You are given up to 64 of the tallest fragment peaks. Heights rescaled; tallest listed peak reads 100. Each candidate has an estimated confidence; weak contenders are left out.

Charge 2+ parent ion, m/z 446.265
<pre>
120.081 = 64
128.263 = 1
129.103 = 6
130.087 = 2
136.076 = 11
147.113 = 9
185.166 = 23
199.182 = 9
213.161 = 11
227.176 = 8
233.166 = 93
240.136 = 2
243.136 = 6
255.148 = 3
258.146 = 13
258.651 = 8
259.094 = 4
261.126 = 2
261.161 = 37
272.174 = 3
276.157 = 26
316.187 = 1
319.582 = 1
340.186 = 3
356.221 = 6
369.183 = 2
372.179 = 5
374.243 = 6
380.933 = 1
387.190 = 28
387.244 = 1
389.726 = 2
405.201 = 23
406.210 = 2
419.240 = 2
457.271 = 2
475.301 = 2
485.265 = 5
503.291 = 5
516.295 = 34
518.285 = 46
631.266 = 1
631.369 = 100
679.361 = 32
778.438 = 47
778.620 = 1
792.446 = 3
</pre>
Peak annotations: 120.081 (immonium F); 129.103 (y1-18); 130.087 (y1-17); 147.113 (y1); 199.182 (int LL-28); 227.176 (int LL); 233.166 (a2); 243.136 (int LE); 258.146 (y2-18); 259.094 (int EE); 261.161 (b2); 276.157 (y2); 316.187 (y5^2+); 356.221 (int LLE); 372.179 (int LEE); 374.243 (b3); 387.190 (y3-18); 389.726 (y6^2+); 405.201 (y3); 485.265 (int LLEE); 503.291 (int FLLE); 518.285 (y4); 631.369 (y5); 778.438 (y6)
Sequence: IFLLEEK [secure]
Modifications: none
Molecular formula: C43H70N8O12
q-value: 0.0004

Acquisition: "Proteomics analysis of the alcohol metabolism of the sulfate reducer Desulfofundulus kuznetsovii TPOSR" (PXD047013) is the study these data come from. Sampled organism(s): Desulfofundulus sp. TPOSR. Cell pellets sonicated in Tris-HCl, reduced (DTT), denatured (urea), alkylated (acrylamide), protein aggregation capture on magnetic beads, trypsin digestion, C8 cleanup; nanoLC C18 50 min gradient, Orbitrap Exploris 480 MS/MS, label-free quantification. Conditions of this sample: strain: TPOSR (DSM 110707); genome: GCF_011393055.1; material: cells; treatment: methanol (20 mM) as electron donor; time: mid-exponential phase. The protease here was trypsin. MS instrument: Orbitrap Exploris 480 | fragmentation: HCD.